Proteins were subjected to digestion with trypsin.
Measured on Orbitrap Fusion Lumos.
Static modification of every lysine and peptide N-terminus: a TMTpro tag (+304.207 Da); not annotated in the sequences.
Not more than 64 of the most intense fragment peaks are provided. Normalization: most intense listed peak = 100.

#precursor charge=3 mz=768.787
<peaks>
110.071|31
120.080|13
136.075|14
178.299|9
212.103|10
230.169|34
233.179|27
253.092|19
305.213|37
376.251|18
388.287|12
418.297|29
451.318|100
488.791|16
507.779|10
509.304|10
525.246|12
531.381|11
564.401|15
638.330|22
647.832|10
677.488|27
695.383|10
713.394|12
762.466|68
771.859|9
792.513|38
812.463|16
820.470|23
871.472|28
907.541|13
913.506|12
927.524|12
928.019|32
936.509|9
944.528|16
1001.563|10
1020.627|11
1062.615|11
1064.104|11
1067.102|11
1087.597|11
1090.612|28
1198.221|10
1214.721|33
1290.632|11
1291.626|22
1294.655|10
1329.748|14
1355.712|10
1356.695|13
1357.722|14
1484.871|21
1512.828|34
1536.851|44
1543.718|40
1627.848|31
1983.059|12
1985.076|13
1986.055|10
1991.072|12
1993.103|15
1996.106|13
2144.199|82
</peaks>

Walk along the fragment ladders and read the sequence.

The uncharged mass of the precursor at m/z 768.787 (3+) is 2303.339 Da.

Beginning at water plus a proton (19.018), read the y ions from the C-terminus:
y1 451.318: +432.300 = K(+304.21)
y2 564.401: +113.083 = L/I
y3 677.488: +113.087 = L/I
y4 792.513: +115.025 = D
y5 907.541: +115.028 = D
y6 1020.627: +113.086 = L/I
y8 1214.721: +194.094 = tentatively G + H, or P + P, order unknown
y10 1484.871: +270.150 = tentatively N + R, order unknown
How far from the last y ion to MH+? 819.48 = a gap (residues unknown)

Start at 1.007 (a proton) and follow the b series from the N-terminus:
b1 418.297: +417.290 = L/I with the terminal +304.21
b2 531.381: +113.084 = L/I
b 820.470: +289.089 = tentatively C + W, order unknown
b 1090.612: +270.142 = tentatively N + R, order unknown
b 1512.828: +422.216 = a gap (residues unknown)
b 1627.848: +115.020 = D
(MH+ - H2O) less the final b ion: 658.49 = a gap (residues unknown)

So far the sequence reads LL(289.089 Da)(270.142 Da)(194.094 Da)LDDLLK, with masses in place of the unread parts. L = Leu or Ile.

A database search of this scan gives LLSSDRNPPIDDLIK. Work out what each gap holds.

289.089: SSD, 289.091 by calculation
270.142: RN, 270.144 by calculation
194.094: PP, 194.106 by calculation
Its calculated mass is 2303.335 Da, and the precursor gives 2303.339.

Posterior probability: 0.99
Peak assignments: {"305.21": "intact tag", "418.30": "b1+", "451.32": "y1+", "488.79": "b6++", "531.38": "b2+", "564.40": "y2+", "677.49": "y3+", "792.51": "y4+", "820.47": "b5+", "907.54": "y5+", "927.52": "b14++", "1020.63": "y6+", "1062.62": "a7+", "1090.61": "b7+", "1214.72": "y8+", "1484.87": "y10+", "1512.83": "b11+", "1627.85": "b12+"}